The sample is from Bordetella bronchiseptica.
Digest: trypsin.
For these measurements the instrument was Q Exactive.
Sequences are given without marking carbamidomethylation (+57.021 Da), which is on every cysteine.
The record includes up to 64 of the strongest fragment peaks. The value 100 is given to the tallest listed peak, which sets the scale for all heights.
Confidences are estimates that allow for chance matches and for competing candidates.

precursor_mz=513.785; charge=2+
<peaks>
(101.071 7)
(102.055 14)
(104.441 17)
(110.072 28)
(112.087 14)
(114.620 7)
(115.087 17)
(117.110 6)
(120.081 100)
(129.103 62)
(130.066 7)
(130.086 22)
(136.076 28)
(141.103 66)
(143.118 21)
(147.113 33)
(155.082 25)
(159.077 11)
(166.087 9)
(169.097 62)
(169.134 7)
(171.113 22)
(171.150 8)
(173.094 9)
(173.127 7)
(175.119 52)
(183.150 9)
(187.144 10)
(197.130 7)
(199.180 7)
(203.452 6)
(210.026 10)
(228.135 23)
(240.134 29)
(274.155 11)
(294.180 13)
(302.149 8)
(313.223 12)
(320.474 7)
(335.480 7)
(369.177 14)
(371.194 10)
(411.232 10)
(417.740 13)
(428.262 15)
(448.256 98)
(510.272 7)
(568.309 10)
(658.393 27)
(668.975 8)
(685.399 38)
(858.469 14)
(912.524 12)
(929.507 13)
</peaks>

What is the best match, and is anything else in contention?
- PAAEPLPGFK (prob. 99%)

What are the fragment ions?
120.081: imm. F; 448.256: y4; 141.103: a2; 129.103: y1-H2O; 169.097: b2; 147.113: y1; 240.134: b3; 658.393: y6; 155.082: int(PG); 130.086: y1-NH3; 102.055: imm. E; 858.469: y8; 369.177: b4; 294.180: y2; 929.507: y9; 302.149: int(PGF)